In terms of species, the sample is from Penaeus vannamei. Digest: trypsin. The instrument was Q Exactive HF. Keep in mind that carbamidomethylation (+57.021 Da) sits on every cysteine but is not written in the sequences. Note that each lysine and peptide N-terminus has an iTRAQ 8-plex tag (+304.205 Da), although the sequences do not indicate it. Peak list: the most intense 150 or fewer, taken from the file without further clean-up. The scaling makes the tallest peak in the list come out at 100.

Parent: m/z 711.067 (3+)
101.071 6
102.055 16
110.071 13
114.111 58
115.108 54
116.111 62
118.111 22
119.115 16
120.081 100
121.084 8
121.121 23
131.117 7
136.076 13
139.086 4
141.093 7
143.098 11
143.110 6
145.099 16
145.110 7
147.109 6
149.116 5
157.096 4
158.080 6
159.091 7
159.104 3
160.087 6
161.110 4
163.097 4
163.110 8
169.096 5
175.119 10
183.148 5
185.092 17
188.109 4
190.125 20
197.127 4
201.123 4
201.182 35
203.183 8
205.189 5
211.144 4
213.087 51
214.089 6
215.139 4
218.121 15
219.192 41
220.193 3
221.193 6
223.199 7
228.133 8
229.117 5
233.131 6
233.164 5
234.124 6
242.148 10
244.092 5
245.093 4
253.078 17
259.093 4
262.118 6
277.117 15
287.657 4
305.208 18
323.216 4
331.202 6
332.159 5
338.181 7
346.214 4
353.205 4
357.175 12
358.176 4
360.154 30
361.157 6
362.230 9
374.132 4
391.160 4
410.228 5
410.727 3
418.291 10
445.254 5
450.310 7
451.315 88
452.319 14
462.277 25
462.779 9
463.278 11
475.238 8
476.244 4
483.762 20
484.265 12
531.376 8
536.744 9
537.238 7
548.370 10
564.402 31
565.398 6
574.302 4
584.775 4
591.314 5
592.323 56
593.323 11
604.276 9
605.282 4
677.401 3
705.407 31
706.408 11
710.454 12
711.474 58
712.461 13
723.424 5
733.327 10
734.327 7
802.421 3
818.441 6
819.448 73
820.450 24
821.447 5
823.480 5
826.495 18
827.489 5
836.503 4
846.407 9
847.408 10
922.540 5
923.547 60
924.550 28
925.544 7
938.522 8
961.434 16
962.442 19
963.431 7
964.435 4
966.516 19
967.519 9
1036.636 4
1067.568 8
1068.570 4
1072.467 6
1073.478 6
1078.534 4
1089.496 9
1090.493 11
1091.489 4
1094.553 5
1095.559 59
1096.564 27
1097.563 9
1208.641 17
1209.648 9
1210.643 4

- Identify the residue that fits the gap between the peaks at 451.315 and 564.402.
  The peaks are 113.087 apart, matching leucine or isoleucine (L/I) with residue mass 113.084.

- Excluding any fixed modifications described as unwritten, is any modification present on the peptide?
  None to report.

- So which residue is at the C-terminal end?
  Lysine (K)

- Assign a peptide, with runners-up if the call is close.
  GTEINFELPDFLK
Match probability: 0.99
Alternative assignments: none

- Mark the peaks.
    102.055 E immonium
  114.111 tag reporter
  115.108 tag reporter
  116.111 tag reporter
  118.111 tag reporter
  119.115 tag reporter
  121.121 tag reporter
  357.175 int(EIN)
  358.176 int(EIN)+i
  360.154 int(PDF)
  361.157 int(PDF)+i
  362.230 b1
  391.160 int(NFE)
  451.315 y1
  452.319 y1+i
  462.277 y5^2
  462.779 y5^2+i
  564.402 y2
  592.323 b3
  593.323 b3+i
  705.407 b4
  706.408 b4+i
  802.421 b5-NH3
  819.448 b5
  820.450 b5+i
  821.447 b5+2i
  826.495 y4
  923.547 y5
  924.550 y5+i
  938.522 a6
  966.516 b6
  967.519 b6+i
  1036.636 y6
  1067.568 a7
  1068.570 a7+i
  1078.534 b7-NH3
  1095.559 b7
  1096.564 b7+i
  1097.563 b7+2i
  1208.641 b8
  1209.648 b8+i
  1210.643 b8+2i

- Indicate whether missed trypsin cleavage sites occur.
  None were missed.

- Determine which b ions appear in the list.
  b1, b3, b4, b5, b6, b7 and b8.